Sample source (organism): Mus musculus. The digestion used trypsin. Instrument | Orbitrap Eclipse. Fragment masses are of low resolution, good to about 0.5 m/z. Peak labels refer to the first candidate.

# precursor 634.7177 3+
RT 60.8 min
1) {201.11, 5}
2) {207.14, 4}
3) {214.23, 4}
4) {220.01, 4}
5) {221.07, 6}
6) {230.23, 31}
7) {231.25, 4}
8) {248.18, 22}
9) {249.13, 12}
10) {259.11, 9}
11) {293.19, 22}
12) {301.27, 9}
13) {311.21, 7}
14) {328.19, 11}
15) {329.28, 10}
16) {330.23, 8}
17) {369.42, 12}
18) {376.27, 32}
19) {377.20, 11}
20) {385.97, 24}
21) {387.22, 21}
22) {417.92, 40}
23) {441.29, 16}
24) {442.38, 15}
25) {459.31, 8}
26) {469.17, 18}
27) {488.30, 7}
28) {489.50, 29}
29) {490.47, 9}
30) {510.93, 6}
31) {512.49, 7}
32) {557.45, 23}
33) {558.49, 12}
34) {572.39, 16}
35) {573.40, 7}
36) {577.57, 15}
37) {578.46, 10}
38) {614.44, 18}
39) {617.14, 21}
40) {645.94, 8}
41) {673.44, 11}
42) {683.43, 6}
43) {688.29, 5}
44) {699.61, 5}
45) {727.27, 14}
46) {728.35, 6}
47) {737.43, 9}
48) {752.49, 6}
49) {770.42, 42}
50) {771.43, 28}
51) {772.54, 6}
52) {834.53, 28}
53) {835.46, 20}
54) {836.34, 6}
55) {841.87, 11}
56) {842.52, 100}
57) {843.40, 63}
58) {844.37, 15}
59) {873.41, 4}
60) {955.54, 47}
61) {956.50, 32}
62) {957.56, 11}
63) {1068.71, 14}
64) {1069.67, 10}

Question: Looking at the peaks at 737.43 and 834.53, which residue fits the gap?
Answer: The spacing of 97.10 matches proline (P), whose residue mass is 97.05.

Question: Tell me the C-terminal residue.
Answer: Lysine, i.e. K.

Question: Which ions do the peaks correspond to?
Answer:
376.27 → y(1) +K(+229.16)
489.50 → y(2) +L
737.43 → y(4) +TM(+15.99)
369.42 → y(4)++
834.53 → y(5) +P
417.92 → y(5)++
673.44 → y(10)++
557.45 → b(3) +(+229.16)-VID
614.44 → b(4) +G
842.52 → b(6) +LD
955.54 → b(7) +L
1068.71 → b(8) +L
301.27 → a(1)
377.20 → y(1) M+1
490.47 → y(2) M+1
843.40 → b(6) M+1
956.50 → b(7) M+1
1069.67 → b(8) M+1

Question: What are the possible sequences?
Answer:
1. (+229.16)-VIDGLDLLPTM(+15.99)LK(+229.16) [0.99]

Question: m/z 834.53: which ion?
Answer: The peak at m/z 834.53 is y(5): the last 5 residues (PTMLK), charge 1+.